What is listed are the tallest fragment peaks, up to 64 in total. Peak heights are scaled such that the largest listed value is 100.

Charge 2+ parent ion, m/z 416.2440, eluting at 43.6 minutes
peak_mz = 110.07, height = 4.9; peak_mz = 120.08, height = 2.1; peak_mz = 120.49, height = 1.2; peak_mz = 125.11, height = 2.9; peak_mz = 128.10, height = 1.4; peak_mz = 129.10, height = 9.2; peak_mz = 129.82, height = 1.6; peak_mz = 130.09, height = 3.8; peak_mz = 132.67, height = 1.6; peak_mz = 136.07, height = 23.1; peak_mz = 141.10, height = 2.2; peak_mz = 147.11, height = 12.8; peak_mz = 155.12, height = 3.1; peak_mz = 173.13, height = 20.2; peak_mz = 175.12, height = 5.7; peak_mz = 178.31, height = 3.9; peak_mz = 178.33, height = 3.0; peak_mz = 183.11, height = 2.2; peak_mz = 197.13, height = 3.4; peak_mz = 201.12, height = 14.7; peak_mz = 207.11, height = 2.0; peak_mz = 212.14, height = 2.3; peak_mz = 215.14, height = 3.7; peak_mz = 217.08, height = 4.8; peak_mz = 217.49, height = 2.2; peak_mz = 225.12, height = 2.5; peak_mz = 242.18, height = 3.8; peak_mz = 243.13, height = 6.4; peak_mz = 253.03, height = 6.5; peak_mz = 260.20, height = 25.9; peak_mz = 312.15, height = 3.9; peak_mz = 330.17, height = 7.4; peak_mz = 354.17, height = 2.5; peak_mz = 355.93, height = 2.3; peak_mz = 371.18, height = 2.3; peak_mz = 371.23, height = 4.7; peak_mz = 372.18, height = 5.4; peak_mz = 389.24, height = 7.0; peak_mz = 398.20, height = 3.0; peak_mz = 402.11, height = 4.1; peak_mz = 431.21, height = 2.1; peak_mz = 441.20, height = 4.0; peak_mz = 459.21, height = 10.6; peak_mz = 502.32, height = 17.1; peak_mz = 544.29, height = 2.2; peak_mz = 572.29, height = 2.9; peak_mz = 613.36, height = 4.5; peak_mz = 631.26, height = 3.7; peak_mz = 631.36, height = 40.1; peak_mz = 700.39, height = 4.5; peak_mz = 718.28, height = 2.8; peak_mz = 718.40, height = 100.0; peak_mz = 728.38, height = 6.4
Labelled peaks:
- 129.10: y1-H2O
- 130.09: y1-NH3
- 147.11: y1
- 173.13: a2
- 183.11: b2-H2O
- 201.12: b2
- 215.14: internal-EL-CO
- 217.08: internal-SE
- 225.12: internal-EL-H2O
- 242.18: y2-H2O
- 243.13: internal-EL
- 260.20: y2
- 312.15: b3-H2O
- 330.17: b3
- 371.23: y3-H2O
- 389.24: y3
- 459.21: internal-SELE
- 502.32: y4
- 544.29: a5
- 572.29: b5
- 613.36: y5-H2O
- 631.36: y5
- 700.39: y6-H2O
- 718.40: y6
Rank 1: LSELELK (high, 85%); or ISELELK (very low, 10%)
Leucine and isoleucine cannot be told apart here.
Calculated monoisotopic mass: 830.4749 Da
Precursor mass error: -1.8 ppm
Measured neutral mass: 830.473 Da
Residues the ladder does not order: none

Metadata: Organisms in this study: Yarrowia lipolytica and Rhodotorula toruloides. Sample details: strain: IFO0880; material: cells; method: label-free data-dependent acquisition, Orbitrap Fusion Lumos. Enzyme used for proteolysis: trypsin. Dissociation method: HCD.